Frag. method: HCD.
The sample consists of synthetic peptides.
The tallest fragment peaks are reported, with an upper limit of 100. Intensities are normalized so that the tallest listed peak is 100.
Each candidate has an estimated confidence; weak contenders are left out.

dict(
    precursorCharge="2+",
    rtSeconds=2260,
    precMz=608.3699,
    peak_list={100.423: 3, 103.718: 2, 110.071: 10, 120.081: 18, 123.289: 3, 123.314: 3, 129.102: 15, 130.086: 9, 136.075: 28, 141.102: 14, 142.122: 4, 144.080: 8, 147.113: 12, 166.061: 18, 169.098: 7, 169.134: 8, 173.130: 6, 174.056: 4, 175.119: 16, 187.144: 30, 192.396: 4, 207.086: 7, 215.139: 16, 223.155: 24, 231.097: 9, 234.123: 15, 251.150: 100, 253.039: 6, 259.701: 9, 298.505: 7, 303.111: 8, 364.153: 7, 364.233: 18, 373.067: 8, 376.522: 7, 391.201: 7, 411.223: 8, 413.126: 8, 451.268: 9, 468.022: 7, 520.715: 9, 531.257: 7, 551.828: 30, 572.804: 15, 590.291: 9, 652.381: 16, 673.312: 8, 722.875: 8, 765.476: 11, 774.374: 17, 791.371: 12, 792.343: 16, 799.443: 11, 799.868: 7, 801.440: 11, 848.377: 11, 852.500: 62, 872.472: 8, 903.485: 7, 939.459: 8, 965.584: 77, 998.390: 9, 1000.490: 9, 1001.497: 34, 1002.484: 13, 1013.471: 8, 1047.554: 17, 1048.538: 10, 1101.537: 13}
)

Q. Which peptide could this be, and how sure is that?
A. LHISLVIHQR
Estimated probability: 99%

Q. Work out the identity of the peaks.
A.
251.150: b2
965.584: y8
852.500: y7
551.828: y9(2+)
223.155: a2
364.233: b3
175.119: y1
652.381: y5
765.476: y6
110.071: imm(H)
451.268: b4